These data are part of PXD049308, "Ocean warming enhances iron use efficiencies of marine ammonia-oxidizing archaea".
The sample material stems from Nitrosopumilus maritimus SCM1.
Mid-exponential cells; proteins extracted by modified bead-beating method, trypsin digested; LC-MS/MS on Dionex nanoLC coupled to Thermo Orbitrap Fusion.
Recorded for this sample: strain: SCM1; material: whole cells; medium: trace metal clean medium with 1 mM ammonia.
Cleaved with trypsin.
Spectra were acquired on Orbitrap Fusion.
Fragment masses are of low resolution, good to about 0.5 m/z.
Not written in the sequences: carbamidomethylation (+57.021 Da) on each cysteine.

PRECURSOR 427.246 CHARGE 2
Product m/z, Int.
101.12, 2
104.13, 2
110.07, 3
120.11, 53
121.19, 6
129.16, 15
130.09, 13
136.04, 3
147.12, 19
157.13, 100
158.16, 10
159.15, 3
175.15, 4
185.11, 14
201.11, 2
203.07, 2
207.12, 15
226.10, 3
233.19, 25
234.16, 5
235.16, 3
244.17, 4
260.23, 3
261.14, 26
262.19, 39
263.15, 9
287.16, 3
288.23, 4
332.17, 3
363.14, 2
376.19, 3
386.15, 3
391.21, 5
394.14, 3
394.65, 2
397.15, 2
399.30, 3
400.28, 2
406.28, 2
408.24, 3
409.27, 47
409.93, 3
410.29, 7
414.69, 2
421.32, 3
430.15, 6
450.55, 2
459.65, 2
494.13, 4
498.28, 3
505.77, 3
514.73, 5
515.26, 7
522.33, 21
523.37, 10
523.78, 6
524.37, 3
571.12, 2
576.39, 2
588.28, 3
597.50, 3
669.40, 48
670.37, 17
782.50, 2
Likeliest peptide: AIFLFDK - 99%
Mods: none
Theoretical neutral mass: 852.4745 Da
Cleavages seen: 6 of 6
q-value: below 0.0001
Protein's organism: Nitrosopumilus maritimus
Order not fixed by the main ion series: none
Labelled peaks:
| m/z | ion |
|---|---|
| 157.13 | a2 |
| 120.11 | F immonium |
| 669.40 | y5 |
| 409.27 | y3 |
| 262.19 | y2 |
| 522.33 | y4 |
| 147.12 | y1 |
| 670.37 | y5 iso1 |
| 129.16 | y1-H2O |
| 185.11 | b2 |
| 391.21 | y3-H2O |
| 244.17 | y2-H2O |
| 332.17 | b3 |
| 782.50 | y6 |